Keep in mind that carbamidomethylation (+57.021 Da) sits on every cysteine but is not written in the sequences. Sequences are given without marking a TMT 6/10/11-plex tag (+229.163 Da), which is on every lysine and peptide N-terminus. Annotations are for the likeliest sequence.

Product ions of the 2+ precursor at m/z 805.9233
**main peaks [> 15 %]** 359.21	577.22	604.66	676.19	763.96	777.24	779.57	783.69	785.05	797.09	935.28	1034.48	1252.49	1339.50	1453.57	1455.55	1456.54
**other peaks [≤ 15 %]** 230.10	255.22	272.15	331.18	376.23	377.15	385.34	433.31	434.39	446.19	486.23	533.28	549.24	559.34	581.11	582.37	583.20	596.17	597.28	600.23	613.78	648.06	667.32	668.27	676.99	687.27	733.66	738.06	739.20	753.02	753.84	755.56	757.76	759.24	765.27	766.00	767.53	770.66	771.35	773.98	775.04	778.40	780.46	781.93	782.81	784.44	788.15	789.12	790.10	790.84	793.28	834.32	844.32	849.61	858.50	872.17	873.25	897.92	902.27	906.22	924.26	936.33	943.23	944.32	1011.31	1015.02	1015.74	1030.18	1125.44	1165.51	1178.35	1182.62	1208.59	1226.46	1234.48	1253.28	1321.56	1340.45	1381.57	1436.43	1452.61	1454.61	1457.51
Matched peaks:
272.15,y2 +PR
486.23,y4 +TL
600.23,y5 +N
687.27,y6 +S
834.32,y7 +F
935.28,y8 +T
1034.48,y9 +V
1165.51,y10 +M
1252.49,y11 +S
359.21,b1 +E
446.19,b2 +S
577.22,b3 +M
676.19,b4 +V
777.24,b5 +T
924.26,b6 +F
1011.31,b7 +S
1125.44,b8 +N
1226.46,b9 +T
1339.50,b10 +L
1234.48,y11-H2O
759.24,b5-H2O
1321.56,b10-H2O
331.18,a1
549.24,a3
797.09,precursor-H2O²⁺
676.99,b4+i
778.40,b5+i
936.33,y8+i
1340.45,b10+i
Sequence: ESMVTFSNTLPR, probability 99%
Formula: C67[13C]4H116N17[15N]O22S | Calculated mass: 1609.8337 Da | Error: -1.0 ppm | Share of listed intensity explained: 44% | Residues whose order the peaks leave open: P11-R12

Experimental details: Sample species: Mus musculus. Protease used: trypsin. The experiment used CID for fragmentation. Expect fragment mass errors of up to 0.5 m/z.